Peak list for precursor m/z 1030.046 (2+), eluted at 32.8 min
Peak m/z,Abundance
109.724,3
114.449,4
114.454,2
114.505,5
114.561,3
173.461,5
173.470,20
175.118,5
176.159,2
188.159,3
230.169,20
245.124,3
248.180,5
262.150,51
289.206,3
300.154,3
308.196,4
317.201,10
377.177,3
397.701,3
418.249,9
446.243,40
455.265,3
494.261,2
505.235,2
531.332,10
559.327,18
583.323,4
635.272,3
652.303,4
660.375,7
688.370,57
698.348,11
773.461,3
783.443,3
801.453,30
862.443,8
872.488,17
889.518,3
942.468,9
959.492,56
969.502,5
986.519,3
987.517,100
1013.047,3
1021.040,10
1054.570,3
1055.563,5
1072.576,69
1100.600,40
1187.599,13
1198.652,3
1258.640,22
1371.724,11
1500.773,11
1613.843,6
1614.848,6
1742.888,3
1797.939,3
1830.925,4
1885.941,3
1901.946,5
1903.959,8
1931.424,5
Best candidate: (tmt)-SEIEIADLPPLFQDSR - secure, 99%
Formula: C89[13C]4H148N21[15N]O30
Monoisotopic mass: 2058.0836 Da
Backbone bonds with an ion: 14 of 15
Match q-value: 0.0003
Protein: Phenol 2-monooxygenase-like protein (CTHT_0053520, G0SDZ2)
Residues: 587-602
Taxon: Chaetomium thermophilum
Residues whose order the peaks leave open: P10-L11
Interpreted peaks:
- 987.517: b7
- 1072.576: y9
- 688.370: b4
- 959.492: y8
- 262.150: y2
- 446.243: b2
- 1100.600: b8
- 801.453: b5
- 1258.640: y11
- 230.169: whole tag
- 559.327: b3
- 872.488: b6
- 1187.599: y10
- 1371.724: y12
- 698.348: int(PPLFQD)
- 1500.773: y13
- 317.201: b1
- 531.332: a3
- 1021.040: p-H2O 2+
- 942.468: y8-NH3
- 418.249: a2
- 862.443: y7
- 660.375: a4
- 1614.848: y14 M+1
- 1613.843: y14
- 175.118: y1
- 969.502: b7-H2O
- 652.303: y5
- 308.196: int(LPP)
- 583.323: int(PPLFQ)
- 1797.939: b14
- 289.206: a1
- 300.154: int(IAD)
- 455.265: int(PPLF)
- 1054.570: y9-H2O
- 377.177: y3
- 245.124: y2-NH3
- 783.443: b5-H2O
- 773.461: a5
- 1742.888: y15
- 635.272: y5-NH3
- 505.235: y4

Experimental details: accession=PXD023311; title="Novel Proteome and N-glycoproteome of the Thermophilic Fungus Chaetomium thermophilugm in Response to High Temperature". Biological source: Thermochaetoides thermophila. Proteins were cut into peptides with trypsin. Instrument: Q Exactive Plus, HCD.